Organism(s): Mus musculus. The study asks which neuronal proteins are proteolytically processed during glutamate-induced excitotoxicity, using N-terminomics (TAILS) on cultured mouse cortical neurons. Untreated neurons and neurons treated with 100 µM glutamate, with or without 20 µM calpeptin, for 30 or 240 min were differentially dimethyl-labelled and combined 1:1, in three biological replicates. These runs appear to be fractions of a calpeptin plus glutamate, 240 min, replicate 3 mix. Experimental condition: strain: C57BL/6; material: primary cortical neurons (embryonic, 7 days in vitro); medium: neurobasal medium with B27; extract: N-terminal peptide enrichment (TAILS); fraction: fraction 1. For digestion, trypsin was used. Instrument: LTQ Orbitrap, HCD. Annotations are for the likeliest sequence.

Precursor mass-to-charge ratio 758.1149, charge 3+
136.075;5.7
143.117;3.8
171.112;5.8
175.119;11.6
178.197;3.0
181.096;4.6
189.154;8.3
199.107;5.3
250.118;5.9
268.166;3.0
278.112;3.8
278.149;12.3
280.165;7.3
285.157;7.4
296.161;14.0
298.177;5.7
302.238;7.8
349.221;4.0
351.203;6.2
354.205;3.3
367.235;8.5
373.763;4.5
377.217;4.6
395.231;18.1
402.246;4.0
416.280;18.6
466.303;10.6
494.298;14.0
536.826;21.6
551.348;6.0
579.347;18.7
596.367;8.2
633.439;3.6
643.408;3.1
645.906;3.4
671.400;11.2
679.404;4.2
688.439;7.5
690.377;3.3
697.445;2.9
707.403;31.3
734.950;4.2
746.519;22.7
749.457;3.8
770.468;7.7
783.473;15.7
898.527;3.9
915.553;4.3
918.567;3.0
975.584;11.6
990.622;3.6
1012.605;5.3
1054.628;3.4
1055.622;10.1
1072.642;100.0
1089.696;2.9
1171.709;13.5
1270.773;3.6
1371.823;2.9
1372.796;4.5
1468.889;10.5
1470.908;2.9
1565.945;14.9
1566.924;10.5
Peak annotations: y1 175.119, y3 402.246, y5 633.439, y6 746.519, y6 2+ 373.763, y8 918.567, y9 975.584, y10 1072.642, y10 2+ 536.826, y11 1171.709, y12 1270.773, y13 1371.823, y14 1468.889, y14 2+ 734.950, y15 1565.945, y15 2+ 783.473, b2 189.154, b3 302.238, b4 416.280, b5 579.347, b6 707.403, y10-H2O 1054.628, y10-NH3 1055.622, b6-NH3 690.377, a5 551.348, a6 679.404, internal-GI-CO 143.117, internal-GI 171.112, internal-PT-H2O 181.096, internal-PT 199.107, internal-NY-CO 250.118, internal-NY 278.112, internal-PPT-H2O 278.149, internal-PTV-H2O 280.165, internal-GIN 285.157, internal-PPT 296.161, internal-PTV 298.177, internal-PPTV 395.231, internal-PPTVV 494.298, imm(Y) 136.075
First choice: [Dimethyl:2H(4)]-VGINYQPPTVVPGGDLAK[Dimethyl:2H(4)]VQR
Probability correct: 0.90
Modifications: a deuterated dimethyl label on the N-terminus and a deuterated dimethyl label on K18; Theoretical neutral mass: 2271.3191 Da; Share of listed intensity explained: 79%; Backbone bonds with an ion: 16 of 20; Order not shown by the fragments: V1-G2, G14-D15, A17-K18, V19-Q20